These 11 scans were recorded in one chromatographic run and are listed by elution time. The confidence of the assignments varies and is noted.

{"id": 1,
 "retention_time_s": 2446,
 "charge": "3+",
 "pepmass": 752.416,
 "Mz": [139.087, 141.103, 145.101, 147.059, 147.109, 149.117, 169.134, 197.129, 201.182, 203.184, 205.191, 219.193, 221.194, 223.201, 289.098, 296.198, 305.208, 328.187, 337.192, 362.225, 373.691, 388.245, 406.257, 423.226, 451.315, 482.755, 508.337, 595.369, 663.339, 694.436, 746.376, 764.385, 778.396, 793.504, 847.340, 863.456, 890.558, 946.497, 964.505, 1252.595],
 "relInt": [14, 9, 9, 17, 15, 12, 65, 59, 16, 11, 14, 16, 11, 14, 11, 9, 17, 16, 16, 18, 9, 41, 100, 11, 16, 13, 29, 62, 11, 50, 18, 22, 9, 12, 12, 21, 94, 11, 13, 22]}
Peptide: [iTRAQ8plex]-TPC[Carbamidomethyl]TVTC[Propionamide]NIPVVSGK[iTRAQ8plex]
Probability correct: 75%
Not ruled out: none
What each peak is: y1 451.315; y2 508.337; y3 595.369; y4 694.436; y5 793.504; y6 890.558; b1 406.257; b3 663.339; b4 764.385; b5 863.456; b6 964.505; b8 1252.595; b4-H2O 746.376; b6-H2O 946.497; int(PV-CO) 169.134; int(PV) 197.129; int(C[Propionamide]N) 289.098; int(PVV) 296.198

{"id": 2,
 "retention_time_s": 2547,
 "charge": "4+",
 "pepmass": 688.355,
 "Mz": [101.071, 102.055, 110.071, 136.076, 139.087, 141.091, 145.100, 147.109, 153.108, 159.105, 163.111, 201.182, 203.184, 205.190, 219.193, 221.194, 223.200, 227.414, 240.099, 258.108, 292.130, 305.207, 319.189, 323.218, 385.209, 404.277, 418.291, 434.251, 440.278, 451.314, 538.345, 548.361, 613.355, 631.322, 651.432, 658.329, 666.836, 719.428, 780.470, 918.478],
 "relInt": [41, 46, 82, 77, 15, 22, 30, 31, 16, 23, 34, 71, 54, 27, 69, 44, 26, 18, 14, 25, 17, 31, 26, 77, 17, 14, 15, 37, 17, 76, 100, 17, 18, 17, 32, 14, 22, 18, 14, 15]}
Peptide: [iTRAQ8plex]-QTTVSN[Ammonia-loss]SQQAYQEAFEISK[iTRAQ8plex]
Probability correct: 15%
Not ruled out: [iTRAQ8plex]-Q[Ammonia-loss]TTVSNSQQAYQEAFEISK[iTRAQ8plex] (10%); [iTRAQ8plex]-QTTVSNSQ[Ammonia-loss]QAYQEAFEISK[iTRAQ8plex] (5%); [iTRAQ8plex]-QTTVSNSQQ[Ammonia-loss]AYQEAFEISK[iTRAQ8plex] (5%)
Positional isomers that this scan does not fully resolve.
What each peak is, taking the likeliest candidate: y1 451.314; y2 538.345; y3 651.432; y4 780.470; b6 918.478; imm(Q) 101.071; imm(E) 102.055; imm(Y) 136.076; tag ion 305.207

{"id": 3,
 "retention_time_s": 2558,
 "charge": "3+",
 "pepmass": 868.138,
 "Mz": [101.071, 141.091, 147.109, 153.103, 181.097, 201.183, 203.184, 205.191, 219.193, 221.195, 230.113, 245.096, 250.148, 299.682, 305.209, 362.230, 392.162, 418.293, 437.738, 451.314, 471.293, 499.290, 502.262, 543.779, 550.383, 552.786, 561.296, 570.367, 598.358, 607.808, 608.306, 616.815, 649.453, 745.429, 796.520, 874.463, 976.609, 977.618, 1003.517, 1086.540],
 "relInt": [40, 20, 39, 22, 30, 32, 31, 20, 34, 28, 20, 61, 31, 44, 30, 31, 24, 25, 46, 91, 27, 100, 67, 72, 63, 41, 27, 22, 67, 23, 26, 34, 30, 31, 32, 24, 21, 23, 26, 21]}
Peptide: [iTRAQ8plex]-GHVFEETQVAGTPM[Oxidation]FVVK[iTRAQ8plex] via the M+2 peak
Probability correct: 80%
Not ruled out: [iTRAQ8plex]-GHVFEETQVAGTP[Oxidation]MFVVK[iTRAQ8plex] via the M+2 peak (15%)
Positional isomers that this scan does not fully resolve.
What each peak is, taking the likeliest candidate: y1 451.314; y2 550.383; y3 649.453; y4 796.520; b1 362.230; b2 499.290; b2 2+ 250.148; b3 598.358; b3 2+ 299.682; b4 745.429; b5 874.463; b5 2+ 437.738; b6 1003.517; b6 2+ 502.262; b7 2+ 552.786; b8 2+ 616.815; y6-CH4SO 976.609; b7-H2O 1086.540; b7-H2O 2+ 543.779; b8-H2O 2+ 607.808; b8-NH3 2+ 608.306; a2 471.293; a3 570.367; int(TQ) 230.113; int(PM[Oxidation]) 245.096; int(PM[Oxidation]F) 392.162; imm(Q) 101.071; tag ion 305.209; y6-CH4SO iso1 977.618

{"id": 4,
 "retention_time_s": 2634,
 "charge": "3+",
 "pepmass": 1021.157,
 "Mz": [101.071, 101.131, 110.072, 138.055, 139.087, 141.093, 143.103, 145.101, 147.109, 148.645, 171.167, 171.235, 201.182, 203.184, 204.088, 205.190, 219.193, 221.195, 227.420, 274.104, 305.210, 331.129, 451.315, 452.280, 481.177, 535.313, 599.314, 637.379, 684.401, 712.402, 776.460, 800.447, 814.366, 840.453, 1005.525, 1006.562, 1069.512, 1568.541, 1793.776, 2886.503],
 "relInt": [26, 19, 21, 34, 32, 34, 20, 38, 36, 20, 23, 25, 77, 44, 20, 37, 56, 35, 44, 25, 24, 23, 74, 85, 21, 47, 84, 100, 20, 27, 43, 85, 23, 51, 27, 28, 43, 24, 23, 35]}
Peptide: [iTRAQ8plex]-FM[Oxidation]IQGGDFSNQN[Deamidated]GTGGESIYGEK[iTRAQ8plex]
Probability correct: 65%
Not ruled out: [iTRAQ8plex]-FM[Oxidation]IQGGDFSN[Deamidated]QNGTGGESIYGEK[iTRAQ8plex] (15%)
What each peak is, taking the likeliest candidate: y1 451.315; y3 637.379; y4 800.447; b1 452.280; b2 599.314; b3 712.402; b4 840.453; b7 1069.512; b2-CH4SO 535.313; b4-CH4SO 776.460; b7-CH4SO 1005.525; a3 684.401; int(N[Deamidated]GT) 274.104; imm(Q) 101.071; tag ion 305.210

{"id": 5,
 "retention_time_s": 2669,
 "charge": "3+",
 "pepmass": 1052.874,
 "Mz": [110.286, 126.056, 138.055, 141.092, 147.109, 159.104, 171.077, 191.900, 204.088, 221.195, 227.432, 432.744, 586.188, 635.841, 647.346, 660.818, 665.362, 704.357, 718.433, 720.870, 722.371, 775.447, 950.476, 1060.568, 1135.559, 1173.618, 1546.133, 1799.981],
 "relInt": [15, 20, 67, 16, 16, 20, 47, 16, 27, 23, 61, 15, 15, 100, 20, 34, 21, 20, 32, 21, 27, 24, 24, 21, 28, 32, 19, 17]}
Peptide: [iTRAQ8plex]-MGATGPMGQQGIP[Oxidation]GIP[Oxidation]GPP[Oxidation]GPMGPP[Oxidation]GK[iTRAQ8plex]
Probability correct: 35%
Not ruled out: none
What each peak is: y4 718.433; y5 775.447; y8 1060.568; y9 1173.618; y10 2+ 635.841; y12 2+ 720.870; b4 665.362; b5 722.371; b7 950.476; b9 1135.559; b4-H2O 647.346; b5-H2O 704.357; int(P[Oxidation]G) 171.077

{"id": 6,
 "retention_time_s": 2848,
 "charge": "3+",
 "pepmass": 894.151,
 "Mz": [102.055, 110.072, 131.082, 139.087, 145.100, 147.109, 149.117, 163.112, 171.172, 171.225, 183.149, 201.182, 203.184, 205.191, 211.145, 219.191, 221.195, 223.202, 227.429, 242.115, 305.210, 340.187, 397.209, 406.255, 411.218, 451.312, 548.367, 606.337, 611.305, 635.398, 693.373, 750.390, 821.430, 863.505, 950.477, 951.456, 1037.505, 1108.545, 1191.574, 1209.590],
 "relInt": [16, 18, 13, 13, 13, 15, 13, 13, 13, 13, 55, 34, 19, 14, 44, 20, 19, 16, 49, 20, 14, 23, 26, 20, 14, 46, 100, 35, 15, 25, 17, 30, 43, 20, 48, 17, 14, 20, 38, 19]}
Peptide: [iTRAQ8plex]-TAESGAQ[Deamidated]SATLPLEGVDISPK[iTRAQ8plex]
Probability correct: 99%
Not ruled out: none
Molecular formula: C102[13C]14H194N28[15N]2O41
Theoretical neutral mass: 2679.4428 Da
Residues the ladder does not order: A2-E3, L11-V16, D17-I18
What each peak is: y1 451.312; y2 548.367; y3 635.398; y5 863.505; b1 406.255; b3 606.337; b4 693.373; b5 750.390; b6 821.430; b7 950.477; b8 1037.505; b9 1108.545; b10 1209.590; b10-H2O 1191.574; int(LP-CO) 183.149; int(LP) 211.145; int(PLE) 340.187; int(PLEG) 397.209; imm(E) 102.055; tag ion 305.210

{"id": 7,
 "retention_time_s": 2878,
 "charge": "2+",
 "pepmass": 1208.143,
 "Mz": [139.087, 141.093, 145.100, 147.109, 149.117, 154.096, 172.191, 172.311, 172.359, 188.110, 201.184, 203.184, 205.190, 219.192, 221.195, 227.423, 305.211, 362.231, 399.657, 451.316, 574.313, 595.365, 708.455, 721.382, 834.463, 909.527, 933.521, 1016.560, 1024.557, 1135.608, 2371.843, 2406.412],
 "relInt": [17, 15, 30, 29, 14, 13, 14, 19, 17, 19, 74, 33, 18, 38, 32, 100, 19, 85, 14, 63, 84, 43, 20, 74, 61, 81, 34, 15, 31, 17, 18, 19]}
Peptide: [iTRAQ8plex]-GPDFLVTEVEN[Deamidated]GGSLGSK[iTRAQ8plex]
Probability correct: 90%
Not ruled out: none
Molecular formula: C92[13C]14H171N25[15N]2O36
Theoretical neutral mass: 2414.2790 Da
Residues the ladder does not order: P2-D3, T7-E10, G12-S14, G16-S17
What each peak is: y1 451.316; y3 595.365; y4 708.455; y7 909.527; y8 1024.557; b1 362.231; b3 574.313; b4 721.382; b5 834.463; b6 933.521; b7-H2O 1016.560; tag ion 305.211

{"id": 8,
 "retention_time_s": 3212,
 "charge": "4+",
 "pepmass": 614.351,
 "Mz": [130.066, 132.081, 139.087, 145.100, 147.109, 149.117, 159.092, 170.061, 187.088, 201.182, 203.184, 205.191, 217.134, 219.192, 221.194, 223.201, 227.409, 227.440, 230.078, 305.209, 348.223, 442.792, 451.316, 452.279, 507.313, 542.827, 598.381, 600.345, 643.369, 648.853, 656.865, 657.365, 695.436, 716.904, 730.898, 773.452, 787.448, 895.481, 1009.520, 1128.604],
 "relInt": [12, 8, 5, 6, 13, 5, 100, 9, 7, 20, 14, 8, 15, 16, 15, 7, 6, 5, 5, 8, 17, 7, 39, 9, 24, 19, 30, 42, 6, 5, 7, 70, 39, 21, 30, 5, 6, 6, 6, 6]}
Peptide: [iTRAQ8plex]-FK[iTRAQ8plex]EAN[Deamidated]NFLWPFK[iTRAQ8plex]
Probability correct: 90%
Not ruled out: [iTRAQ8plex]-FK[iTRAQ8plex]EANN[Deamidated]FLWPFK[iTRAQ8plex] (5%)
Positional isomers that this scan does not fully resolve.
Molecular formula: C98[13C]21H176N25[15N]3O27
Theoretical neutral mass: 2453.3875 Da
Residues the ladder does not order: none
What each peak is, taking the likeliest candidate: y1 451.316; y2 598.381; y3 695.436; y3 2+ 348.223; b1 452.279; b2 2+ 442.792; b3 2+ 507.313; b4 2+ 542.827; b5 2+ 600.345; b6 2+ 657.365; b7 2+ 730.898; b8 2+ 787.448; b6-NH3 2+ 648.853; int(N[Deamidated]N) 230.078; imm(W) 159.092; tag ion 305.209

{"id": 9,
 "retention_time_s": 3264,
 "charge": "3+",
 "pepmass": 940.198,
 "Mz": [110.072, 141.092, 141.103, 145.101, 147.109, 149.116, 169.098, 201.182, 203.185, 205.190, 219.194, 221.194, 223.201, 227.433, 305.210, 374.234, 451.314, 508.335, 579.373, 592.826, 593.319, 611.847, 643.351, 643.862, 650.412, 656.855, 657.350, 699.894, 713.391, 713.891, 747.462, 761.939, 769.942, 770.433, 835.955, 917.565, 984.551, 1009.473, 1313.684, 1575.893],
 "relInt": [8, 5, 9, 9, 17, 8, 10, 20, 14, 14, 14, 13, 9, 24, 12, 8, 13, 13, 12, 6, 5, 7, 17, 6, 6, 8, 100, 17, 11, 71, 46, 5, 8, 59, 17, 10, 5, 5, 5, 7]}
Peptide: [iTRAQ8plex]-SK[iTRAQ8plex]AEC[Carbamidomethyl]EILMMVGLPAAGK[iTRAQ8plex] via the M+1 peak
Probability correct: 99%
Not ruled out: none
Molecular formula: C102[13C]21H213N30[15N]3O34S3
Theoretical neutral mass: 2816.5730 Da
Residues the ladder does not order: S1-C5, M10-V11, G12-L13
What each peak is: y1 451.314; y2 508.335; y3 579.373; y4 650.412; y5 747.462; y5 2+ 374.234; y7 917.565; b5 2+ 592.826; b6 1313.684; b6 2+ 657.350; b7 2+ 713.891; b8 2+ 770.433; b9 2+ 835.955; int(PA-CO) 141.103; int(PA) 169.098; tag ion 305.210

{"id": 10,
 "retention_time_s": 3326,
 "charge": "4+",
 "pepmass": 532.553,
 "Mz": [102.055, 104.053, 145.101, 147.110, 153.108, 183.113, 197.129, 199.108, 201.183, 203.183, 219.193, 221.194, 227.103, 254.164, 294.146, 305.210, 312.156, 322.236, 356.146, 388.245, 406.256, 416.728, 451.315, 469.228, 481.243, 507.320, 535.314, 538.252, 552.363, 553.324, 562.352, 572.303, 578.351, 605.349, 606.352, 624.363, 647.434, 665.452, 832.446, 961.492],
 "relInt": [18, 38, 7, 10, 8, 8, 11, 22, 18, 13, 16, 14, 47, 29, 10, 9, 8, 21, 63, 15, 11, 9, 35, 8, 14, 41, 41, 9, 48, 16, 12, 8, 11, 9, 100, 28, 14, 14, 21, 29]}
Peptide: no reliable match

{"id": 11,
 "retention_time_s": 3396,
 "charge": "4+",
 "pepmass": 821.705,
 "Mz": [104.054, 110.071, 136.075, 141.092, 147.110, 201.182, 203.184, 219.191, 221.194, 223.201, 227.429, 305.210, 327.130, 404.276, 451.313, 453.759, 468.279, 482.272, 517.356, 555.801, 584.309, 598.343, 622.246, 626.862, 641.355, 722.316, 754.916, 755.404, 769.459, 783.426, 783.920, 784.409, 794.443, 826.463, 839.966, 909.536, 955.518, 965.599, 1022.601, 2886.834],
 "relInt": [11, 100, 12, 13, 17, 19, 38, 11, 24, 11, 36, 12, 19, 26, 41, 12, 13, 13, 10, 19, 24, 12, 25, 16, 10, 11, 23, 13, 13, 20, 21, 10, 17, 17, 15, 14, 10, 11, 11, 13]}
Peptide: [iTRAQ8plex]-VIHD[Carbamidomethyl]HFGIVEGLMTTVHAITATQK[iTRAQ8plex]
Probability correct: 15%
Not ruled out: [iTRAQ8plex]-VIH[Carbamidomethyl]DHFGIVEGLMTTVHAITATQK[iTRAQ8plex] (15%); [iTRAQ8plex]-VIHDH[Carbamidomethyl]FGIVEGLMTTVHAITATQK[iTRAQ8plex] (5%)
Positional isomers that this scan does not fully resolve.
What each peak is, taking the likeliest candidate: y1 451.313; y6 965.599; b1 404.276; b2 517.356; b4 826.463; b5 2+ 482.272; b6 2+ 555.801; b7 2+ 584.309; b10 2+ 754.916; b11 2+ 783.426; b12 2+ 839.966; y12-H2O 2+ 794.443; imm(M) 104.054; imm(H) 110.071; tag ion 305.210

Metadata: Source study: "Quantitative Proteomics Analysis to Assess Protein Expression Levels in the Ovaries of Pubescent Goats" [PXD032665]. Biological source: Capra hircus. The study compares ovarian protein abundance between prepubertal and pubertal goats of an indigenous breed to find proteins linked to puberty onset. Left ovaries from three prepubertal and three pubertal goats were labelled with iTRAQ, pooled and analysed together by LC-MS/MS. Sample conditions: strain: Anhui white goat; material: ovary; itraq mix: prepubertal and pubertal ovaries. The protease used was trypsin. Acquired on Q Exactive HF.